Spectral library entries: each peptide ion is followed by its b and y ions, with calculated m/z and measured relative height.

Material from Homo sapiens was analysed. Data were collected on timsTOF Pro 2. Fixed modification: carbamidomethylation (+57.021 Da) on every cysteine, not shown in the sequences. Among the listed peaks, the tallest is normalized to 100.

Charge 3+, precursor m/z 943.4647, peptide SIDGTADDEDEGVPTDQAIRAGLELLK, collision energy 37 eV
Ion at 373.172, int. 67 [b4] / Ion at 474.219, int. 34 [b5] / Ion at 502.324, int. 42 [y4] / Ion at 542.348, int. 86 [y10++] / Ion at 545.257, int. 52 [b6] / Ion at 606.377, int. 58 [y11++]
Ion at 660.284, int. 46 [b7] / Ion at 762.941, int. 100 [y14++] / Ion at 840.986, int. 58 [y16++] / Ion at 904.353, int. 33 [b9] / Ion at 905.507, int. 65 [y17++] / Ion at 963.021, int. 82 [y18++]
Ion at 1085.055, int. 49 [y20++] / Ion at 1142.569, int. 47 [y21++] / Ion at 1148.423, int. 27 [b11] / Ion at 1178.087, int. 62 [y22++] / Ion at 1257.122, int. 52 [y24++] / Ion at 1304.512, int. 39 [b13]
Ion at 1314.635, int. 64 [y25++] / Ion at 1341.641, int. 62 [b26++]

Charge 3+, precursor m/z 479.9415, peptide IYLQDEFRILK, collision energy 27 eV
Ion at 277.155, int. 37 [b2] / Ion at 524.793, int. 100 [y8++] / Ion at 581.335, int. 54 [y9++] / Ion at 662.867, int. 37 [y10++] / Ion at 676.450, int. 29 [y5] / Ion at 805.493, int. 22 [y6]
Ion at 920.520, int. 29 [y7] / Ion at 1048.579, int. 43 [y8] / Ion at 1065.536, int. 35 [b8] / Ion at 1161.663, int. 13 [y9]

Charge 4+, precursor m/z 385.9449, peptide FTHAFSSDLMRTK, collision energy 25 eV
Ion at 324.697, int. 100 [y5++] / Ion at 386.182, int. 33 [b3] / Ion at 404.262, int. 80 [y3] / Ion at 457.219, int. 67 [b4] / Ion at 469.242, int. 74 [y8++] / Ion at 535.302, int. 35 [y4]
Ion at 648.386, int. 40 [y5] / Ion at 691.320, int. 51 [b6] / Ion at 763.413, int. 27 [y6] / Ion at 850.445, int. 54 [y7] / Ion at 893.379, int. 59 [b8] / Ion at 937.477, int. 89 [y8]

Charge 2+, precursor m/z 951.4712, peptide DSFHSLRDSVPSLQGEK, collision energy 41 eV
Ion at 574.320, int. 72 [y5] / Ion at 758.404, int. 44 [y7] / Ion at 857.473, int. 90 [y8] / Ion at 944.505, int. 78 [y9] / Ion at 958.438, int. 100 [b8] / Ion at 1059.532, int. 30 [y10]
Ion at 1144.538, int. 99 [b10] / Ion at 1441.707, int. 50 [b13]

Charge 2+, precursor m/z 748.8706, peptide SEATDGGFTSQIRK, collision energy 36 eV
Ion at 389.167, int. 100 [b4] / Ion at 631.389, int. 96 [y5] / Ion at 732.436, int. 44 [y6] / Ion at 765.305, int. 80 [b8] / Ion at 993.548, int. 27 [y9] / Ion at 1081.443, int. 78 [b11]
Ion at 1108.575, int. 42 [y10]

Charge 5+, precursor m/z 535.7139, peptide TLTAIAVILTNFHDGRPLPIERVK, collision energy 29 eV
Ion at 371.235, int. 56 [y6++] / Ion at 387.224, int. 59 [b4] / Ion at 571.345, int. 72 [b6] / Ion at 582.864, int. 71 [y10++] / Ion at 640.378, int. 69 [y11++] / Ion at 644.409, int. 20 [y5]
Ion at 670.413, int. 99 [b7] / Ion at 708.907, int. 100 [y12++] / Ion at 782.441, int. 81 [y13++] / Ion at 839.463, int. 42 [y14++] / Ion at 889.987, int. 57 [y15++] / Ion at 946.529, int. 66 [y16++]
Ion at 951.599, int. 35 [y8]

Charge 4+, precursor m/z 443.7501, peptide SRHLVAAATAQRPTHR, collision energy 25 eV
Ion at 433.241, int. 100 [y7++] / Ion at 494.283, int. 54 [b4] / Ion at 519.284, int. 80 [y9++] / Ion at 554.802, int. 42 [y10++] / Ion at 590.321, int. 82 [y11++] / Ion at 639.855, int. 82 [y12++]
Ion at 664.389, int. 59 [b6] / Ion at 907.511, int. 13 [b9]

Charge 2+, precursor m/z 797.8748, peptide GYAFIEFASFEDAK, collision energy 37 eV
Ion at 221.092, int. 18 [b2] / Ion at 292.129, int. 68 [b3] / Ion at 333.177, int. 24 [y3] / Ion at 439.198, int. 40 [b4] / Ion at 462.219, int. 14 [y4] / Ion at 552.282, int. 96 [b5]
Ion at 609.288, int. 19 [y5] / Ion at 681.324, int. 60 [b6] / Ion at 696.320, int. 50 [y6] / Ion at 767.357, int. 80 [y7] / Ion at 828.393, int. 26 [b7] / Ion at 899.430, int. 14 [b8]
Ion at 914.425, int. 100 [y8] / Ion at 986.462, int. 8 [b9] / Ion at 1043.468, int. 71 [y9] / Ion at 1133.530, int. 5 [b10] / Ion at 1156.552, int. 42 [y10] / Ion at 1262.573, int. 17 [b11]
Ion at 1303.620, int. 33 [y11] / Ion at 1374.658, int. 16 [y12] / Ion at 1448.637, int. 17 [b13]

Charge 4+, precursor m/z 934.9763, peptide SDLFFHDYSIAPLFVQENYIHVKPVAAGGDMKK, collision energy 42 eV
Ion at 406.248, int. 35 [y3] / Ion at 463.219, int. 90 [b4] / Ion at 551.308, int. 100 [y11++] / Ion at 635.318, int. 92 [y6] / Ion at 706.355, int. 45 [y7] / Ion at 827.401, int. 52 [b14++]
Ion at 864.467, int. 62 [y16++] / Ion at 928.988, int. 48 [y17++] / Ion at 973.514, int. 31 [y10] / Ion at 1042.552, int. 25 [y19++] / Ion at 1112.468, int. 45 [b9] / Ion at 1116.086, int. 64 [y20++]
Ion at 1144.039, int. 93 [b19++] / Ion at 1172.628, int. 37 [y21++] / Ion at 1221.154, int. 59 [y22++] / Ion at 1296.589, int. 17 [b11]

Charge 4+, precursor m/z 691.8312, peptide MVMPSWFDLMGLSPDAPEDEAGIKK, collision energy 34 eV
Ion at 493.761, int. 98 [y9++] / Ion at 546.241, int. 60 [b5] / Ion at 635.320, int. 100 [y12++] / Ion at 732.321, int. 87 [b6] / Ion at 735.378, int. 60 [y14++] / Ion at 760.420, int. 20 [y7]
Ion at 763.888, int. 69 [y15++] / Ion at 829.409, int. 67 [y16++] / Ion at 889.463, int. 73 [y8] / Ion at 986.515, int. 90 [y9] / Ion at 994.416, int. 50 [b8] / Ion at 1057.552, int. 77 [y10]
Ion at 1107.500, int. 36 [b9] / Ion at 1172.579, int. 49 [y11] / Ion at 1269.632, int. 48 [y12]